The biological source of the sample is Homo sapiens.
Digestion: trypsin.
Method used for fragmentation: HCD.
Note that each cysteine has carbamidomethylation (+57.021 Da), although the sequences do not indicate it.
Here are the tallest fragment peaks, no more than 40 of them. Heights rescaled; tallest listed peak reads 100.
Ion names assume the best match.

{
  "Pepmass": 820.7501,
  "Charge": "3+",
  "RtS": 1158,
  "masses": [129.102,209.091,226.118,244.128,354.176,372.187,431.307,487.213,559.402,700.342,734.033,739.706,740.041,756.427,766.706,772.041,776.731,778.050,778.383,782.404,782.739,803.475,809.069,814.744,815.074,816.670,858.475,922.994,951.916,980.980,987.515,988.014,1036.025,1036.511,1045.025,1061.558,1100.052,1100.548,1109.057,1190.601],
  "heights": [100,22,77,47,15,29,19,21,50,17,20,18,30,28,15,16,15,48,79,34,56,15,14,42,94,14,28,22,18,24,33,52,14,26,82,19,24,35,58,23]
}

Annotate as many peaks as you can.
431.31: y3+
559.40: y4+
803.48: y6+
1061.56: y8+
1190.60: y9+
858.48: y13++
922.99: y14++
987.52: y15++
1045.03: y16++
1109.06: y17++
739.71: y17+++
782.40: y18+++
244.13: b2+
372.19: b3+
487.21: b4+
700.34: b11++
129.10: y1-H2O+
1036.03: y16-H2O++
1036.51: y16-NH3++
1100.05: y17-H2O++
1100.55: y17-NH3++
226.12: b2-H2O+
354.18: b3-H2O+
814.74: p-H2O+++
815.07: p-NH3+++
740.04: y17+++ 13C
782.74: y18+++ 13C
988.01: y15++ 13C

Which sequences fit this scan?
DKQDEEQRLKEEEEDKKRK
Reliability: confident
Alternatives: -